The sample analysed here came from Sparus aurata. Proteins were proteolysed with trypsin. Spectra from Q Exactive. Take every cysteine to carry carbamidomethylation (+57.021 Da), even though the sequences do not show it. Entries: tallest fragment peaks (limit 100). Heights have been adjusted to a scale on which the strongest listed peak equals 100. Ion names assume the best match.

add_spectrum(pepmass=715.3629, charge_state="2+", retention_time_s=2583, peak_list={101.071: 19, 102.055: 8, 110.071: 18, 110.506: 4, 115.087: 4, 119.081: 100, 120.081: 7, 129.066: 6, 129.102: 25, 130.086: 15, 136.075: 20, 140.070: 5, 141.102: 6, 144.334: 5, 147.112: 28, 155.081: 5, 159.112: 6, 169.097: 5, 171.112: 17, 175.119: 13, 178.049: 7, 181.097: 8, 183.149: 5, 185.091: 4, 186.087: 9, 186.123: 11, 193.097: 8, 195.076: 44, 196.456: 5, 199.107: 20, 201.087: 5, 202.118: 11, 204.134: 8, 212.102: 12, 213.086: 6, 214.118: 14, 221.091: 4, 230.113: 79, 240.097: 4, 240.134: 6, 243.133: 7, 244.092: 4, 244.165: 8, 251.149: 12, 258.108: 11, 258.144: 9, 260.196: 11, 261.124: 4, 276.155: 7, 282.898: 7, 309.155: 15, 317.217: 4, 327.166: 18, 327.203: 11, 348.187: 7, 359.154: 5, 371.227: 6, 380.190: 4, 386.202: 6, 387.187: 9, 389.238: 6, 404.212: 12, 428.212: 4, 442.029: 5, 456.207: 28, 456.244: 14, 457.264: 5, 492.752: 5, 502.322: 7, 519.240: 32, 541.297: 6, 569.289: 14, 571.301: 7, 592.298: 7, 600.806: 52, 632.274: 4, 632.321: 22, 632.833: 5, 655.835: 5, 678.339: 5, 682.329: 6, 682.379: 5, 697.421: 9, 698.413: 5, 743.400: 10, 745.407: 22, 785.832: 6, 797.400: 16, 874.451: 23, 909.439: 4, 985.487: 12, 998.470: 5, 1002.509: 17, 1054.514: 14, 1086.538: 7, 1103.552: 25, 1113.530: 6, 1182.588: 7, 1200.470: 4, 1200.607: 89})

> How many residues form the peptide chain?
12 residues long.

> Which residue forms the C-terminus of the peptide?
The residue is lysine (K).

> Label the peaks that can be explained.
147.112 -> y1 +K, 276.155 -> y2 +E, 404.212 -> y3 +Q, 519.240 -> y4 +D, 632.321 -> y5 +I, 745.407 -> y6 +I, 874.451 -> y7 +E, 1002.509 -> y8 +Q, 1103.552 -> y9 +T, 1200.607 -> y10 +P, 600.806 -> y10(2+), 230.113 -> b2 +TQ, 327.166 -> b3 +P, 428.212 -> b4 +T, 129.102 -> y1-18, 130.086 -> y1-17, 258.144 -> y2-18, 386.202 -> y3-18, 387.187 -> y3-17, 985.487 -> y8-17, 492.752 -> y8-18(2+), 1086.538 -> y9-17, 1182.588 -> y10-18, 592.298 -> y10-17(2+), 655.835 -> y11-18(2+), 212.102 -> b2-18, 213.086 -> b2-17, 309.155 -> b3-18, 202.118 -> a2, 171.112 -> int PT-28, 181.097 -> int PT-18, 199.107 -> int PT, 240.097 -> int QE-18, 243.133 -> int EI, 244.092 -> int DQ, 258.108 -> int QE, 359.154 -> int TQE, 456.207 -> int PTQE, 569.289 -> int PTQEI, 682.379 -> int PTQEII, 101.071 -> imm. Q, 102.055 -> imm. E

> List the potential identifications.
TQPTQEIIDQEK, very strong, 99%

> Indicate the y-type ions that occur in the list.
y1, y2, y3, y4, y5, y6, y7, y8, y9 and y10.

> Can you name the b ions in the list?
b2, b3 and b4.

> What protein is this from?
Thymosin beta (tmsb1, A0A671W855), residues 36 to 47.